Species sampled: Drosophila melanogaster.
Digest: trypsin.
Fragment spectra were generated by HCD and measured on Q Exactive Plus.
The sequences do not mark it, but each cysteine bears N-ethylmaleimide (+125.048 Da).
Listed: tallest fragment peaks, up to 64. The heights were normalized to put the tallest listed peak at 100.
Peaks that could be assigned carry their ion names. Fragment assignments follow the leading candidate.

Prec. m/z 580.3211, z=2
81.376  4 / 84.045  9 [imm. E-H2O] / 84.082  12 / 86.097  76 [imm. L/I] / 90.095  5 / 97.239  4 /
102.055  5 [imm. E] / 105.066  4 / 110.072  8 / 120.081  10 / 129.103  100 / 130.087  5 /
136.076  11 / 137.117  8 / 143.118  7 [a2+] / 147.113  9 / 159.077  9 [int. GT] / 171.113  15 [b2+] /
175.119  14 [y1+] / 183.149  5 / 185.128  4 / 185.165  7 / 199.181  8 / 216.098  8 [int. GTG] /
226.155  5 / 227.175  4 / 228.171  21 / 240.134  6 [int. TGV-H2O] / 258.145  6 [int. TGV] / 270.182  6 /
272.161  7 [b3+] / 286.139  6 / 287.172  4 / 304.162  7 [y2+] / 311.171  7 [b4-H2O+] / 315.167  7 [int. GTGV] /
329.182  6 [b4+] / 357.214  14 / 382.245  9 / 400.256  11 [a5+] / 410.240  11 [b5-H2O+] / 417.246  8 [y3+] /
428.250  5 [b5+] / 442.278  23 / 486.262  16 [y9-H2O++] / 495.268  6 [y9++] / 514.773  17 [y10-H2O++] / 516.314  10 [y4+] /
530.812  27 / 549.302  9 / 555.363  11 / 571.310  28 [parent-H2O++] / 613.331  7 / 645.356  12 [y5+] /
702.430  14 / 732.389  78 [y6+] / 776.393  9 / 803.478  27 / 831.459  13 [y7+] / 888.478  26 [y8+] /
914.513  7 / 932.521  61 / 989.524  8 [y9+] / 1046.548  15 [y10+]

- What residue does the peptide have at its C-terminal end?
  The residue is arginine (R).

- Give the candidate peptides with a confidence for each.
  LGTGVSEVLER
Estimated confidence: 0.99
Other candidates: n/a
Further peaks fit a co-eluting peptide: VKETFLPIGR [z=2] - b2+ (228.171) | b3+ (357.214) | y4+ (442.278) | y5+ (555.363) | y6+ (702.430) | y7+ (803.478) | y8+ (932.521)